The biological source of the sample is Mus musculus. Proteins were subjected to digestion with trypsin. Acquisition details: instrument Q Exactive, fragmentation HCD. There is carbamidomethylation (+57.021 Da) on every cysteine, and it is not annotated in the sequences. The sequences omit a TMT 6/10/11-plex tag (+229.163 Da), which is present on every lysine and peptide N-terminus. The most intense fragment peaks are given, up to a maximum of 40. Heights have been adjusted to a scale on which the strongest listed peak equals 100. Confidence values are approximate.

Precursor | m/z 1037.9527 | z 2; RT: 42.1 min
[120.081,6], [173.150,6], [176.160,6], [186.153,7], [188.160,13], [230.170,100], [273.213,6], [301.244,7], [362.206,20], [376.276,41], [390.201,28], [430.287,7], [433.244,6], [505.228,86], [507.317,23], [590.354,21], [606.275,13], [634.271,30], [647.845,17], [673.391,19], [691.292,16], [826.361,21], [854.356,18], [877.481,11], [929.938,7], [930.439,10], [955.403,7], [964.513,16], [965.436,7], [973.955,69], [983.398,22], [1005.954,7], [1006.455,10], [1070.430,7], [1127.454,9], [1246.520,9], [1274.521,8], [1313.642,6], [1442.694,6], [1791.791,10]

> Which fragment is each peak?
y1 +K: 376.276
y2 +M: 507.317
b1 +C: 390.201
b2 +D: 505.228
b3 +E: 634.271
b4 +G: 691.292
b5 +Y: 854.356
b6 +E: 983.398
b7 +S: 1070.430
b8 +G: 1127.454
b9 +F: 1274.521
y3-CH4SO: 590.354
a1: 362.206
a3: 606.275
a5: 826.361
a6: 955.403
a9: 1246.520
parent-CH4SO++: 1005.954
immonium F: 120.081
intact tag: 230.170
parent-CH4SO++ isotope: 1006.455

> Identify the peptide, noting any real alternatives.
CDEGYESGFM[Oxidation]M[Oxidation]MK
Confidence in the match: high, 95%

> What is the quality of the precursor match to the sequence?
The expected m/z is 1037.9534, making the error -0.6 ppm.